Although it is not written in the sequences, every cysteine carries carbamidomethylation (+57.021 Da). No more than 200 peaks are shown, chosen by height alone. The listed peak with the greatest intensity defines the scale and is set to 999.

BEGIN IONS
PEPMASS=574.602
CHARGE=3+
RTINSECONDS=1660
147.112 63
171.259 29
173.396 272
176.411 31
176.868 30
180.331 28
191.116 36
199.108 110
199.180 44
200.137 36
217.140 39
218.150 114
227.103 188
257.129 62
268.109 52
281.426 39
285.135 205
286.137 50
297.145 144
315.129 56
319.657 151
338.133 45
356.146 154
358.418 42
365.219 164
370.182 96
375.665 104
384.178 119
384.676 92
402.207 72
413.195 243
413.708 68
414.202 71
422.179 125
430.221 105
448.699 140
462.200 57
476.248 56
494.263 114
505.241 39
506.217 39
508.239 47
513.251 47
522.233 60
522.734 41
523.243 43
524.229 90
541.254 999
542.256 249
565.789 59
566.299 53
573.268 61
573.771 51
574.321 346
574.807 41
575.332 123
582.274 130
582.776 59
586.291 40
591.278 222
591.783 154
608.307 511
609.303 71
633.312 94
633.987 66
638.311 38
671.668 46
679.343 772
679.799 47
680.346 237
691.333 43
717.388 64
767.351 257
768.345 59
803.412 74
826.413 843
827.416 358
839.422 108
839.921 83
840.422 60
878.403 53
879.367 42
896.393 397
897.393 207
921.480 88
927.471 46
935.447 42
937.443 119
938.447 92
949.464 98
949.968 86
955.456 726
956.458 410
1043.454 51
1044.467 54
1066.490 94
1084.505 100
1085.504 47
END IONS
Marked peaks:
- 147.112: y1
- 218.150: y2
- 365.219: y3
- 494.263: y4
- 608.307: y5
- 679.343: y6
- 826.413: y7
- 413.708: y7++
- 955.456: y8
- 1084.505: y9
- 591.278: y10++
- 285.135: b2
- 413.195: b3
- 541.254: b4
- 638.311: b5
- 319.657: b5++
- 767.351: b6
- 384.178: b6++
- 896.393: b7
- 448.699: b7++
- 1043.454: b8
- 522.233: b8++
- 476.248: y4-H2O
- 937.443: y8-H2O
- 1066.490: y9-H2O
- 582.274: y10-H2O++
- 523.243: b4-H2O
- 524.229: b4-NH3
- 375.665: b6-NH3++
- 879.367: b7-NH3
- 199.108: int(PE-CO)
- 227.103: int(PE)
- 315.129: int(ANE)
- 338.133: int(PEE-H2O)
- 356.146: int(PEE)
- 462.200: int(EFAN)
- 286.137: b2 isotope
- 414.202: b3 isotope
- 522.734: b8++ isotope
- 542.256: b4 isotope
- 582.776: y10-H2O++ isotope
- 591.783: y10++ isotope
- 680.346: y6 isotope
- 827.416: y7 isotope
- 897.393: b7 isotope
- 938.447: y8-H2O isotope
- 956.458: y8 isotope
- 1044.467: b8 isotope
- 1085.504: y9 isotope
Candidate peptides: {"FHQQPEEFANEFAK": 0.99}
PTMs: none | Molecular formula: C79H108N20O24 | Calculated mass: 1720.7845 Da | Explained intensity: 73% | Bond coverage: 12 of 13 | From protein: Catalase-peroxidase (katG, A0A0D8FQQ1) | Protein's organism: Ferrimicrobium acidiphilum | Measured neutral mass: 1720.784 Da | Residues whose order the peaks leave open: F1-H2

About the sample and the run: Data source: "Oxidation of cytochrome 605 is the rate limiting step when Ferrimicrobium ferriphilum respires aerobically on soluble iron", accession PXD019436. Sample organism: Ferrimicrobium acidiphilum DSM 19497. Sample details: run type: fraction series; strain: DSM 19497; material: cells; fraction: basic reverse phase fraction 08. The protein sample was treated with trypsin for digestion. Tandem mass spectra were obtained on Orbitrap Fusion by means of HCD fragmentation.